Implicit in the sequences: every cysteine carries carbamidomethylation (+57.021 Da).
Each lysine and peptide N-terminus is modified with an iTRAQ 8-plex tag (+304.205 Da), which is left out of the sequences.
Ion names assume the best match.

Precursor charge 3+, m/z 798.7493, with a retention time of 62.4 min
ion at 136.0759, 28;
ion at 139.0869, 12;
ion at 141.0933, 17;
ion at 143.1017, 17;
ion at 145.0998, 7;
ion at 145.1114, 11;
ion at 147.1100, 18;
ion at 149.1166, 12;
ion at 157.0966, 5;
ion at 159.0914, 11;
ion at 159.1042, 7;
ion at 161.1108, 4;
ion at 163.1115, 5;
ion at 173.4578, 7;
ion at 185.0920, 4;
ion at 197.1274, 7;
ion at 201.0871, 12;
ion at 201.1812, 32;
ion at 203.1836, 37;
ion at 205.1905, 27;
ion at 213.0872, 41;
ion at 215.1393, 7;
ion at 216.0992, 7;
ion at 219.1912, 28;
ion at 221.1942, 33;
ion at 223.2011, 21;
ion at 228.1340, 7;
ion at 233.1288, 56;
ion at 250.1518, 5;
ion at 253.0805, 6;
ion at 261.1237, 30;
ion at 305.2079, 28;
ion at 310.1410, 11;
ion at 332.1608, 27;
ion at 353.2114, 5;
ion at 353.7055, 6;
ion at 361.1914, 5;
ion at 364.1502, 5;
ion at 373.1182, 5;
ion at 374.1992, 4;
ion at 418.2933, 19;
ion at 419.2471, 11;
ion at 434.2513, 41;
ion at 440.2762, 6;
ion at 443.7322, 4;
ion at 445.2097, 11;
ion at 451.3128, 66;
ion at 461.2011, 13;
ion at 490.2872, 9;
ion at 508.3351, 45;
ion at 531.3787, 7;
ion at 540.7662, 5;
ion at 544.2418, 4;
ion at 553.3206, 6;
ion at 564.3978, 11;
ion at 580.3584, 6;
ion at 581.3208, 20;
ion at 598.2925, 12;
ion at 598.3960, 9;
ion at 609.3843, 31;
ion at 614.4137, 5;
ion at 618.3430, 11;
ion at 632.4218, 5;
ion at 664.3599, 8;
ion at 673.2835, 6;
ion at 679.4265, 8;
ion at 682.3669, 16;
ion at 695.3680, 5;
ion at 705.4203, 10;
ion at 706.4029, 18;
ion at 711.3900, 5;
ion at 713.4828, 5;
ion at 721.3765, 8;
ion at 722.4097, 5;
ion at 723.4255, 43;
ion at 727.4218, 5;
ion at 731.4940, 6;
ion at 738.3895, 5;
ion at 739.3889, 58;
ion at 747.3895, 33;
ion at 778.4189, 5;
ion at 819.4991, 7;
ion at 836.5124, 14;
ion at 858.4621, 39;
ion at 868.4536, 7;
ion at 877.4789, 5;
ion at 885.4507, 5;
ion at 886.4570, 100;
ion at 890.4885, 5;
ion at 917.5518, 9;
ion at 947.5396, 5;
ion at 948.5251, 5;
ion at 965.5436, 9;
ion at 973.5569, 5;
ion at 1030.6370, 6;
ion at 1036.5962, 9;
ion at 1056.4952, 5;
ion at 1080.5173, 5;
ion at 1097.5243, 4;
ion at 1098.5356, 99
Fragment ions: 451.31: y1+, 508.34: y2+, 609.38: y3+, 723.43: y4+, 836.51: y5+, 965.54: y6+, 1036.60: y7+, 434.25: b1+, 581.32: b2+, 682.37: b3+, 739.39: b4+, 886.46: b5+, 1098.54: b7+, 705.42: y4-H2O+, 706.40: y4-NH3+, 353.21: y4-H2O++, 353.71: y4-NH3++, 947.54: y6-H2O+, 948.53: y6-NH3+, 664.36: b3-H2O+, 721.38: b4-H2O+, 868.45: b5-H2O+, 1080.52: b7-H2O+, 553.32: a2+, 711.39: a4+, 858.46: a5+, 185.09: int. PD-CO, 201.09: int. AE, 213.09: int. PD, 228.13: int. LN, 233.13: int. PY-CO, 261.12: int. PY, 332.16: int. PYA, 364.15: int. YAE, 461.20: int. PYAE, 673.28: int. PDPYAE, 136.08: immonium Y
Peptide matches:
- EFTGFPDPYAELNTGK: 0.99
Modified residues: only the fixed ones | Theoretical neutral mass: 2393.2365 Da | Intensity explained: 58% | Bonds covered: 13 of 15 | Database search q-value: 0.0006 | Order not fixed by the main ion series: P6-D7, P8-Y9

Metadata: Sample species: Sus scrofa domesticus. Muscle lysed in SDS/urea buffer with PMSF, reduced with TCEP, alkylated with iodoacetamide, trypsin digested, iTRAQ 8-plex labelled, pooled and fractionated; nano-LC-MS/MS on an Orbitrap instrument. Sample conditions: run type: fraction series; strain: Duroc x Landrace x Large White crossbred; material: longissimus dorsi skeletal muscle; multiplexed diets: control (1.31% lysine), lysine deficiency (0.83% lysine), lysine rescue, pooled reference; fraction: 14. The protease here was trypsin. Instrument and fragmentation method: Orbitrap Fusion, HCD.